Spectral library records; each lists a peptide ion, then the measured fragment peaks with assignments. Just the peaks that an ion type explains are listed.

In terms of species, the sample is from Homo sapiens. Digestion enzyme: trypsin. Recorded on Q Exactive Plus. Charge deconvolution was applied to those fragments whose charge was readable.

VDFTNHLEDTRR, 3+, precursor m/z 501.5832
110.07		42 = immonium H
112.09		8 = immonium R-NH3
120.08		100 = immonium F
175.12		64 = y1+
187.11		25 = a2+
215.10		21 = b2+
216.64		48 = y3++
235.11		17 = int. DF-CO
243.13		6 = int. LE
252.11		9 = int. NH
263.10		6 = int. DF
353.16		7 = int. TNH
415.24		10 = y3-NH3+
432.27		20 = y3+
495.22		10 = int. HLED
635.82		8 = y10-H2O++
659.31		12 = y5-NH3+
772.40		13 = y6-NH3+
789.42		14 = y6+
909.46		12 = y7-NH3+
926.48		31 = y7+
1023.50		16 = y8-NH3+
1040.52		25 = y8+
1124.55		14 = y9-NH3+
1141.57		53 = y9+
1271.61		27 = y10-NH3+
1288.64		90 = y10+
1386.64		37 = y11-NH3+
1403.66		78 = y11+
Match confidence: 99%

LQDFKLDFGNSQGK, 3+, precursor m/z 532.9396
120.08		49 = immonium F
129.10		100 = y1-H2O+
130.09		9 = y1-NH3+
147.11		13 = y1+
186.12		7 = y2-H2O+
204.13		26 = y2+
225.12		8 = b2-NH3+
242.15		9 = b2+
314.18		5 = y3-H2O+
315.17		9 = y3-NH3+
332.19		8 = y3+
419.22		16 = y4+
504.28		9 = int. DFKL
590.29		29 = y6+
615.31		7 = b5-NH3+
737.36		28 = y7+
835.36		7 = y8-NH3+
852.38		42 = y8+
965.46		39 = y9+
1240.63		6 = y11+
1465.70		14 = y13-H2O+
Match confidence: 99%

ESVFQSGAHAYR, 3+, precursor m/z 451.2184
101.07		9 = immonium Q
102.06		10 = a1+
110.07		18 = immonium H
120.08		100 = immonium F
136.08		13 = immonium Y
175.12		11 = y1+
189.09		7 = a2+
198.09		3 = int. QS-H2O
199.07		12 = b2-H2O+
216.10		2 = int. QS
217.08		4 = b2+
276.14		13 = int. FQ
298.14		4 = b3-H2O+
337.67		5 = y6++
338.18		9 = y2+
409.22		26 = y3+
436.21		18 = y8-H2O++
546.28		38 = y4+
617.32		8 = y5+
674.34		18 = y6+
743.36		8 = y7-H2O+
761.37		92 = y7+
872.41		65 = y8-NH3+
889.43		10 = y8+
1036.50		11 = y9+
Match confidence: 99%